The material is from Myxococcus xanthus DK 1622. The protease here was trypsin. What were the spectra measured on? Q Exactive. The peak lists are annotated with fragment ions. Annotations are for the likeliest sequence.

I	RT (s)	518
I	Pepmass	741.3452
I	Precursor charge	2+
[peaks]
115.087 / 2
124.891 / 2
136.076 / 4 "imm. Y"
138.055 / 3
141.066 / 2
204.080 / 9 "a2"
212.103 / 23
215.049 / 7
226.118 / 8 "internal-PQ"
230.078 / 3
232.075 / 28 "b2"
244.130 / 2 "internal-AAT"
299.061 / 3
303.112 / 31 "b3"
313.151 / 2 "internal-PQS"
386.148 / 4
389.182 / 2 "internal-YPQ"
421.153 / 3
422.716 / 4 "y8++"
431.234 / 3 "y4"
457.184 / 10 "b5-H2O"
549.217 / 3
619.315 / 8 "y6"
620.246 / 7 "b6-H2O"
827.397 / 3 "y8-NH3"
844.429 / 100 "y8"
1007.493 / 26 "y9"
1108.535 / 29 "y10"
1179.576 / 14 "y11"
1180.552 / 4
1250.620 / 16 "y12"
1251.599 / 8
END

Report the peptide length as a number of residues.
14 residues long.

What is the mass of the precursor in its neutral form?
The expression (m/z − 1.00728) × 2 evaluates to 1480.676 Da.

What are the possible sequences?
AC[Carbamidomethyl]AATYPQSTGAQR (0.99)

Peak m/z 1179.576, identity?
The ion at m/z 1179.576 is y11, corresponding to the last 11 residues (ATYPQSTGAQR), charge 1+.

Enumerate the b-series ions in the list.
b2 and b3.

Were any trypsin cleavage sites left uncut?
None were missed.